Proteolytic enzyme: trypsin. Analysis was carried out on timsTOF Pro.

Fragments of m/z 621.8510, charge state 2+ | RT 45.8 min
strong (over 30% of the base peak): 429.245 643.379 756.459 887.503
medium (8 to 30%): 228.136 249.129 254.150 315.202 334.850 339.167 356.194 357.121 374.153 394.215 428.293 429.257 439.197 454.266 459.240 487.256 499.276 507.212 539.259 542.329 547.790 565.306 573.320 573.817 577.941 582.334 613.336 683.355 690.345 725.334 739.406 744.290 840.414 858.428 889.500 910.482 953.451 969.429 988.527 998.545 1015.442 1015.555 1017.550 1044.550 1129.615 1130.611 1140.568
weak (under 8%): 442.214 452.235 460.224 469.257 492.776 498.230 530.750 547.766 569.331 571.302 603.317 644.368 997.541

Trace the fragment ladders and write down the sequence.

From precursor m/z 621.8510 and charge 2+, the neutral mass comes to 1241.687 Da.

y series (read from the C-terminus; start 19.018, water plus a proton):
y ion 315.202: +296.184 = residues left unassigned
y ion 429.245: +114.043 = N
y ion 542.329: +113.084 = L/I
y ion 643.379: +101.050 = T
y ion 756.459: +113.080 = L/I
y ion 887.503: +131.044 = M
y ion 1015.555: +128.052 = Q
y ion 1129.615: +114.060 = N
MH+ - last y ion: 113.08 = L/I

Reading from the N-terminal end, the b series starts at a proton (1.007):
b2 228.136: +227.129 = a gap that fits A + R, or L/I + N, or Q + V (order open)
b3 356.194: +128.058 = Q

What the steps support is LNQMLTLN<296.184>; they leave the rest open. Mass does not tell L from I, so L stands for either.

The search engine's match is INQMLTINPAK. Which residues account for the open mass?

- PAK: calculated 296.185, observed 296.184
Calculated mass 1241.680 Da; observed 1241.687 Da.

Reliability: 99%
Fragment matches: y(3) (315.202), y(4) (429.245), y(5) (542.329), y(6) (643.379), y(7) (756.459), y(8) (887.503), y(9) (1015.555), y(10) (1129.615), y(10)++ (565.306), b(2) (228.136), b(3) (356.194), y(9)-H2O (997.541), y(9)-NH3 (998.545), y(9)-H2O++ (499.276), b(3)-NH3 (339.167), b(6)-H2O (683.355), b(8)-H2O (910.482), prec-NH3++ (613.336), NQM internal (374.153), y(10) isotope (1130.611)